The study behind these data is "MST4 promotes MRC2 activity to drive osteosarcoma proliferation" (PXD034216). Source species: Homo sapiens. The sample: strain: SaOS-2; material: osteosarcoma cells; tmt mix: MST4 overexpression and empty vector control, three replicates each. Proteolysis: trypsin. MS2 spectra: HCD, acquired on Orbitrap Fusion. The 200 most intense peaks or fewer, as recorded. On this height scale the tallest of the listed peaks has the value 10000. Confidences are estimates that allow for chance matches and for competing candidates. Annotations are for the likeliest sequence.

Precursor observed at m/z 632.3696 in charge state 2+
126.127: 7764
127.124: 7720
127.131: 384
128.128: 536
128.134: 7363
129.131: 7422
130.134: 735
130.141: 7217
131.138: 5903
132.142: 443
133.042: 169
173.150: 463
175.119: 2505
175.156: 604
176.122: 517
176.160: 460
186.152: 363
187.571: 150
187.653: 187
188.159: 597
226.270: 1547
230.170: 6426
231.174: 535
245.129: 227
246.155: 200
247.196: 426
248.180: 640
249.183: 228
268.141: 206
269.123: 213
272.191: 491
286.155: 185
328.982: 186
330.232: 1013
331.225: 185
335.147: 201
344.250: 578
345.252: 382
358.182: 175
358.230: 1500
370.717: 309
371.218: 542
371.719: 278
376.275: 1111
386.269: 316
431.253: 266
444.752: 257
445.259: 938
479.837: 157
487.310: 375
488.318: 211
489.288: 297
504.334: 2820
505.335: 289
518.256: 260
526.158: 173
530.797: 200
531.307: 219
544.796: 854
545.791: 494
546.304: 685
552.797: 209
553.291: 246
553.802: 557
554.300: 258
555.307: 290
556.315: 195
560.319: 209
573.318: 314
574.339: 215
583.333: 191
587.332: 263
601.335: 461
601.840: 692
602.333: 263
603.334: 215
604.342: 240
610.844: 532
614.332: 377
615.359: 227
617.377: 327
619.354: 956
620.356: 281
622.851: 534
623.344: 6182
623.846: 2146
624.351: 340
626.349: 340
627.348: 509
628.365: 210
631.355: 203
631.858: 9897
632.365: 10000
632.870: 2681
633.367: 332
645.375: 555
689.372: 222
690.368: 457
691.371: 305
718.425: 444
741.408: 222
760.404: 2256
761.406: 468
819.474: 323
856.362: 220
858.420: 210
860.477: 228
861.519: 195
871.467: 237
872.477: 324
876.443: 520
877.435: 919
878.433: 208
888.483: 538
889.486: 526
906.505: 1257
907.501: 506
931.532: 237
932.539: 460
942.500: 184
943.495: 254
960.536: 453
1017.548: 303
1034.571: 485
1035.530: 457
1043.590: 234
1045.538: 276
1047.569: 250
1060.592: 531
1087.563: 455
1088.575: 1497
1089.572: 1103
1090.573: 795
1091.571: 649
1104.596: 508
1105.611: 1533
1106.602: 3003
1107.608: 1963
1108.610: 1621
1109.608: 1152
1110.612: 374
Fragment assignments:
376.275	y1
504.334	y2
619.354	y3
718.425	y4
819.474	y5
906.505	y6
358.230	b1
445.259	b2
546.304	b3
645.375	b4
760.404	b5
487.310	y2-NH3
888.483	y6-H2O
444.752	y6-H2O(2+)
330.232	a1
617.377	a4
632.365	precursor(2+)
230.170	tag ion
126.127	reporter
127.124	reporter
127.131	reporter
128.128	reporter
128.134	reporter
129.131	reporter
130.134	reporter
130.141	reporter
131.138	reporter
132.142	reporter M+1
231.174	tag ion M+1
505.335	y2 M+1
620.356	y3 M+1
632.870	precursor(2+) M+1
633.367	precursor(2+) M+2
761.406	b5 M+1
889.486	y6-H2O M+1
907.501	y6 M+1
Candidate: (+229.16)-QSTVDQK(+229.16) (99%)
PTMs: a TMT 6/10/11-plex tag on the N-terminus and a TMT 6/10/11-plex tag on K7
Molecular formula: C48[13C]8H96N12[15N]2O18
Mass error: +0.8 ppm
Matched intensity: 56%
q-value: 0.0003
From protein: Isoform 6 of Mitogen-activated protein kinase kinase kinase kinase 4 (MAP4K4, O95819-6)
Residues: 809-815
Taxon: Homo sapiens
Observed mass: 1262.725 Da